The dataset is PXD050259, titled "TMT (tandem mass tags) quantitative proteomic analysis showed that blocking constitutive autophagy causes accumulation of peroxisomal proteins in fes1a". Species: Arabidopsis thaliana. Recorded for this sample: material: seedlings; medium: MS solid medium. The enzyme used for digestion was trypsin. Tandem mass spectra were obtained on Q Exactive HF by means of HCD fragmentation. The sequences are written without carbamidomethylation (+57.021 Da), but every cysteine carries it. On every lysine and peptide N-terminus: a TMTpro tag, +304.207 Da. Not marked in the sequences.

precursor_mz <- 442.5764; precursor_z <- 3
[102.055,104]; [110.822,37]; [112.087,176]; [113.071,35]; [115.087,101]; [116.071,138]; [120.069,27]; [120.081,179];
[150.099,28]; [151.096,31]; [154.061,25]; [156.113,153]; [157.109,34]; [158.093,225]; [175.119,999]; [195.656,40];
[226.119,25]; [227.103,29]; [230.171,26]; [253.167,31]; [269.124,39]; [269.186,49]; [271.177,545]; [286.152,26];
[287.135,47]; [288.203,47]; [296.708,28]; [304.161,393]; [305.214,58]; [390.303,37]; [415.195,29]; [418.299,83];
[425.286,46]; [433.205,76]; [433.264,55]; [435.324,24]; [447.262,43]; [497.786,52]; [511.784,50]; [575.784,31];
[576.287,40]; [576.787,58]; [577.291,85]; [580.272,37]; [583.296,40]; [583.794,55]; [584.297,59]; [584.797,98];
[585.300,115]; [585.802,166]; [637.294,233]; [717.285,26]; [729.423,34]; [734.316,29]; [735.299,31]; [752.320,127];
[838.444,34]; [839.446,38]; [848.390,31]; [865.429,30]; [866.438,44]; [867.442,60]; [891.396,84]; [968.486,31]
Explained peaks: 175.119 (y1 +R), 304.161 (y2 +E), 433.205 (y3 +E), 580.272 (y4 +F), 637.294 (y5 +G), 752.320 (y6 +D), 418.299 (b1 +I), 447.262 (b5²⁺), 511.784 (b6²⁺ +E), 157.109 (y1-H2O), 158.093 (y1-NH3), 286.152 (y2-H2O), 287.135 (y2-NH3), 415.195 (y3-H2O), 734.316 (y6-H2O), 735.299 (y6-NH3), 891.396 (y7-NH3), 729.423 (b4-NH3), 390.303 (a1), 102.055 (imm E), 112.087 (imm R-NH3), 120.081 (imm F), 305.214 (cleaved tag)
First choice: IRDGFEER, almost certain
PTMs: only the fixed ones | Precursor error: +1.0 ppm | Intensity explained: 54% | Order taken from the database: none